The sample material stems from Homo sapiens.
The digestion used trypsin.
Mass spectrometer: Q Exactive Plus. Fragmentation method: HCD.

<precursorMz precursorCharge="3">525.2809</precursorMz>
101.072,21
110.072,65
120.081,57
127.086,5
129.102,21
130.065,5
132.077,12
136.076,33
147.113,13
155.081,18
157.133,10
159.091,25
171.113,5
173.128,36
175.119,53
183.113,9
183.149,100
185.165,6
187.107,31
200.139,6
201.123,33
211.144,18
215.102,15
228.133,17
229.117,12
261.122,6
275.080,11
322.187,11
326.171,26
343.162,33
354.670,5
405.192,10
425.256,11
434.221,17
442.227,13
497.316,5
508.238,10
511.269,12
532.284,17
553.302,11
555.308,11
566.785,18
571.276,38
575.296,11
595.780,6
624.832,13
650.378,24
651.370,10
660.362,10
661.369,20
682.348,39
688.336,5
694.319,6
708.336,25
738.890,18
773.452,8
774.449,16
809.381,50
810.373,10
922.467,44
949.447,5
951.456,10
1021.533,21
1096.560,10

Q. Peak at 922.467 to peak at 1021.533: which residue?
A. The match is valine (V): gap 99.066, residue mass 99.068.

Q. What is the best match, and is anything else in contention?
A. {"PIDVQVITHHMQR": "very high, 99%"}

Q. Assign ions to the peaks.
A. 183.149 a2; 110.072 imm. H; 175.119 y1; 809.381 y6; 922.467 y7; 682.348 y11^2; 571.276 y4; 343.162 int. DVQ; 201.123 int. ID-CO; 187.107 int. DV-CO; 326.171 b3; 708.336 y5; 1021.533 y8; 101.072 imm. Q; 738.890 y12^2; 566.785 y9-NH3^2; 211.144 b2; 434.221 y3; 228.133 int. VQ; 215.102 int. DV; 442.227 int. DVQV; 624.832 y10^2; 511.269 y8^2; 229.117 int. ID; 575.296 y9^2; 553.302 b5; 405.192 y6^2; 200.139 int. VQ-CO; 354.670 y5^2

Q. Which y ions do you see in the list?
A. y1, y3, y4, y5, y6, y7, y8, y9, y10, y11 and y12.

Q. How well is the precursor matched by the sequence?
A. +0.9 ppm, based on a calculated m/z of 525.2804.

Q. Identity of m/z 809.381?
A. Identity of m/z 809.381: y6 - the last 6 residues (THHMQR), charge 1+.